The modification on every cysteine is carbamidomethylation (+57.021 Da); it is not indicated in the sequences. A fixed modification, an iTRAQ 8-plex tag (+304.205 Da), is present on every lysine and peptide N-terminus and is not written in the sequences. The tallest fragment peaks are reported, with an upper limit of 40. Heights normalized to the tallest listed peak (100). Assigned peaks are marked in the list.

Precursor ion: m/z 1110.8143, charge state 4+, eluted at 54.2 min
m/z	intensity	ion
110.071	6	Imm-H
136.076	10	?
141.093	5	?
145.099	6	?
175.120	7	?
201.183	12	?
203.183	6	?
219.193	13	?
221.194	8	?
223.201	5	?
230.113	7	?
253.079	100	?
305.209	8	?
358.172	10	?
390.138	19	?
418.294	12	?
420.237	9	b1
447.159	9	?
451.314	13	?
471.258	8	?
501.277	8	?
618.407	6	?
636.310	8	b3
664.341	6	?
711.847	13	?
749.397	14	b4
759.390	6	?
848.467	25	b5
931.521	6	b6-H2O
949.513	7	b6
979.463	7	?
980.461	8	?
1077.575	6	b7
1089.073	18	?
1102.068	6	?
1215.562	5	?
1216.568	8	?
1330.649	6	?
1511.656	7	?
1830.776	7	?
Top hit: DSELVTQEDTIFVSGMPDHATEDDIKDHFGSIGII (0.60)
Observed mass: 4439.228 Da

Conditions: The sample is from Penaeus vannamei. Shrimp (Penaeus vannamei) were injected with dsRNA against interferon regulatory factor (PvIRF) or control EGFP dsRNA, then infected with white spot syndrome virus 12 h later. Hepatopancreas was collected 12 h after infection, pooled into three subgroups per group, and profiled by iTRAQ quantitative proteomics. The sample: material: hepatopancreas; treatment: white spot syndrome virus infection; time: 12 h post infection. The proteins were cleaved with trypsin. The instrument was Q Exactive HF.